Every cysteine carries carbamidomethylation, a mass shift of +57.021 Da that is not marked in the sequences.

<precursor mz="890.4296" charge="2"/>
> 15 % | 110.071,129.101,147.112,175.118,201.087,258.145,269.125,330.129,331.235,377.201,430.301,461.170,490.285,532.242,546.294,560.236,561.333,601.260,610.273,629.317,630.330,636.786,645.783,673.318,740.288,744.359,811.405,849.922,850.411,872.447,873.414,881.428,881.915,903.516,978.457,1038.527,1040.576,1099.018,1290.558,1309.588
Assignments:
y1 +K	147.11
y3 +TE	377.20
y4 +L	490.29
y5 +A	561.33
y8 +TLQ	903.52
y9 +H	1040.58
b2 +EA	201.09
b7	740.29
b11²⁺	610.27
b12 +A	1290.56
b12²⁺	645.78
y1-H2O	129.10
y2-H2O	258.15
b11-H2O²⁺	601.26
b12-H2O²⁺	636.79
precursor-H2O²⁺	881.43
precursor-NH3²⁺	881.92
immonium H	110.07
Rank 1: EAADSEHHTLQALTEK - fairly high
Elemental formula: C74H118N22O29
Error: +0.6 ppm
Bond coverage: 7 of 15
Protein: Cytoskeleton associated protein 4 (CKAP4, F1ME65)
Protein positions: 330-345
Species: Bos taurus

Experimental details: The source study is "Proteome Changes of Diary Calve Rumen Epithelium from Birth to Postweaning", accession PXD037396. The sample originates from Bos taurus. Sample details: strain: Holstein; material: rumen epithelium. For digestion, trypsin was used. Run on Q Exactive HF, fragmented with HCD.